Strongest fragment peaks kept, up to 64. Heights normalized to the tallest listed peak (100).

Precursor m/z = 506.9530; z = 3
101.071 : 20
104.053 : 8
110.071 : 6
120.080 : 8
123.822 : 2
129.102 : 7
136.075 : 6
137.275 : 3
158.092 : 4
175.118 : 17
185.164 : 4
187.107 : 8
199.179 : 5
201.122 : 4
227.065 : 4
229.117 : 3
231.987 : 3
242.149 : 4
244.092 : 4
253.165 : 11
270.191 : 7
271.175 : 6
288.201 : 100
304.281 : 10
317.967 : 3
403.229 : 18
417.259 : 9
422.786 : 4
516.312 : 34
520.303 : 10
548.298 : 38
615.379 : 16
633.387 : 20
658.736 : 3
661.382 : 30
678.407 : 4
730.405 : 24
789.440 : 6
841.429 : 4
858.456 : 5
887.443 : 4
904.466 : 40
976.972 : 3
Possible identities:
* IRFMLQDVIDLR - 50%
* IRFMLQDVLDLR - 50%
I/L variants: identical fragment masses.
Precursor neutral mass: 1517.837 Da
Interpreted peaks for the leading candidate: 101.071 -> imm Q | 104.053 -> imm M | 120.080 -> imm F | 158.092 -> y1-NH3 | 175.118 -> y1 | 201.122 -> int. ID-CO | 229.117 -> int. ID | 242.149 -> int. LQ | 244.092 -> int. QD | 253.165 -> b2-NH3 | 270.191 -> b2 | 271.175 -> y2-NH3 | 288.201 -> y2 | 403.229 -> y3 | 417.259 -> b3 | 516.312 -> y4 | 520.303 -> a4 | 548.298 -> b4 | 615.379 -> y5 | 633.387 -> a5 | 661.382 -> b5 | 730.405 -> y6 | 789.440 -> b6 | 841.429 -> y7-NH3 | 858.456 -> y7 | 887.443 -> b7-NH3 | 904.466 -> b7

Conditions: The sample was prepared from Homo sapiens. Experimental condition: strain: HEK293T; material: cells, streptavidin pull-down of biotinylated proteins; treatment: biotin; dose: 500 µM biotin; time: 0.5 h biotin labelling; medium: DMEM with 10% fetal bovine serum. Digestion enzyme: trypsin. Note that the data were acquired on LTQ Orbitrap Velos with HCD fragmentation.